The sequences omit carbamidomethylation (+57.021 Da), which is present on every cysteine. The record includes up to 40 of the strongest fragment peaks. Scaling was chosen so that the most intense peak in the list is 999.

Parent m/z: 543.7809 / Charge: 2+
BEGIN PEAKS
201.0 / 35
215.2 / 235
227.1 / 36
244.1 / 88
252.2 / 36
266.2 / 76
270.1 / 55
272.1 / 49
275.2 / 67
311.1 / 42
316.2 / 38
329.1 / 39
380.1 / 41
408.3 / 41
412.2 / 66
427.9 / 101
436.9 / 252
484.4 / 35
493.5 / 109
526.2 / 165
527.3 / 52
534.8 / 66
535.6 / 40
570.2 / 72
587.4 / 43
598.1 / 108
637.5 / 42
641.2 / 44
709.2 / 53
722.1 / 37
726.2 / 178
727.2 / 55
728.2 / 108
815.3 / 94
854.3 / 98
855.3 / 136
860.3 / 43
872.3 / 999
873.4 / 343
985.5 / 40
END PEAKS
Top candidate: TIGSSDNHKK - very high, 99%
Modifications: none
Molecular formula: C44H75N15O17
Monoisotopic mass: 1085.5465 Da
Error: +0.7 ppm
Bond coverage: 8 of 9
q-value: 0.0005
From protein: Flotillin-like protein FloA (floA, P54466)
Peptide ends: one end was not made by the enzyme
Residues whose order the peaks leave open: none
Marked peaks:
BEGIN PEAKS
201.0 / 35 = ?
215.2 / 235 = b2
227.1 / 36 = ?
244.1 / 88 = a3
252.2 / 36 = ?
266.2 / 76 = ?
270.1 / 55 = ?
272.1 / 49 = b3
275.2 / 67 = y2
311.1 / 42 = ?
316.2 / 38 = ?
329.1 / 39 = ?
380.1 / 41 = ?
408.3 / 41 = y7++
412.2 / 66 = y3
427.9 / 101 = ?
436.9 / 252 = y8++
484.4 / 35 = ?
493.5 / 109 = y9++
526.2 / 165 = y4
527.3 / 52 = y4 13C
534.8 / 66 = precursor-H2O++
535.6 / 40 = ?
570.2 / 72 = ?
587.4 / 43 = ?
598.1 / 108 = ?
637.5 / 42 = ?
641.2 / 44 = y5
709.2 / 53 = ?
722.1 / 37 = ?
726.2 / 178 = ?
727.2 / 55 = ?
728.2 / 108 = y6
815.3 / 94 = y7
854.3 / 98 = y8-H2O
855.3 / 136 = y8-NH3
860.3 / 43 = ?
872.3 / 999 = y8
873.4 / 343 = y8 13C
985.5 / 40 = y9
END PEAKS

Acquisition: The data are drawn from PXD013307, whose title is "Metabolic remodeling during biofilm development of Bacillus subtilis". Source species: Bacillus subtilis subsp. subtilis NCIB 3610 = ATCC 6051 = DSM 10. Experimental condition: strain: NCIB 3610; material: pellicle biofilm cells; time: 32 h. Digestion of the proteins employed trypsin. How were the ions fragmented? By HCD. Fragment masses are of low resolution, good to about 0.5 m/z.